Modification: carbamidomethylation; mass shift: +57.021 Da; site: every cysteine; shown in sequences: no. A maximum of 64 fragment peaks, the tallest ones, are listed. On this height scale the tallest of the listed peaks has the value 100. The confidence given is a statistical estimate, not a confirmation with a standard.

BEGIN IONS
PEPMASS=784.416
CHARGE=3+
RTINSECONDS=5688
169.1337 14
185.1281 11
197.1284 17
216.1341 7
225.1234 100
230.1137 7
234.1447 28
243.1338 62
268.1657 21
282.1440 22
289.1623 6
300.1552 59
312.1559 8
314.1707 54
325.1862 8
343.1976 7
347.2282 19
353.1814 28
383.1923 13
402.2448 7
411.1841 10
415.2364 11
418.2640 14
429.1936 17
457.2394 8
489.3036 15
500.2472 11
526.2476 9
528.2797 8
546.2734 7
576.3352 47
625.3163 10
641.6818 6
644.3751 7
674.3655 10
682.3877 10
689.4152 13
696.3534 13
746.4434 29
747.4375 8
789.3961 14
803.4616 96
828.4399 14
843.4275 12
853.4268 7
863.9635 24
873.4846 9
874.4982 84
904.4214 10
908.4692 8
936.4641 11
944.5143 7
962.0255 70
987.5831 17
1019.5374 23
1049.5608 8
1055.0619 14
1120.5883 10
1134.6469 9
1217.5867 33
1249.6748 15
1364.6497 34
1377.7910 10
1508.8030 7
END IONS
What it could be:
- (+42.01)-SLADPVAFMKDFLAGGISAAISK: 99%
Modifications: acetylation on the N-terminus; Molecular formula: C107H171N25O32S; Monoisotopic mass: 2350.2243 Da; Protein: ADP/ATP translocase (PSYICH_LOCUS1589, A0A9P0G7R3); Residues: 2-24; Taxon: Psylliodes chrysocephalus; Order taken from the database: S1-L2, S22-K23
Ions assigned: y2 = 234.1447, y3 = 347.2282, y4 = 418.2640, y5 = 489.3036, y6 = 576.3352, y7 = 689.4152, y8 = 746.4434, y9 = 803.4616, y10 = 874.4982, y11 = 987.5831, y12 = 1134.6469, y13 = 1249.6748, y14 = 1377.7910, y15 = 1508.8030, y16^2 = 828.4399, y17^2 = 863.9635, y19^2 = 962.0255, y20^2 = 1019.5374, y21^2 = 1055.0619, b2 = 243.1338, b3 = 314.1707, b4 = 429.1936, b5 = 526.2476, b6 = 625.3163, b7 = 696.3534, b8 = 843.4275, b11 = 1217.5867, b12 = 1364.6497, y2-H2O = 216.1341, b2-H2O = 225.1234, b4-H2O = 411.1841, internal PV-CO = 169.1337, internal LA = 185.1281, internal PV = 197.1284, internal SAA = 230.1137, internal PVA = 268.1657, internal LAD = 300.1552, internal DPV = 312.1559, internal ISAA = 343.1976, internal ADPV = 383.1923, internal PVAF = 415.2364, internal PVAFM = 546.2734, internal PVAFMK = 674.3655

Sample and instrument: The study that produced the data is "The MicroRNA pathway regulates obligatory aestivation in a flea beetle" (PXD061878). Material from Psylliodes chrysocephalus was analysed. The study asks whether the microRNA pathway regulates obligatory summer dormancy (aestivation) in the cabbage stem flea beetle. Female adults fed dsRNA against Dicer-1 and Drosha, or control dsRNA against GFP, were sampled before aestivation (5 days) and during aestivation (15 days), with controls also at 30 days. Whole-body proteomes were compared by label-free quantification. Digest: trypsin. Mass spectrometer: Q Exactive. Fragmentation method: HCD.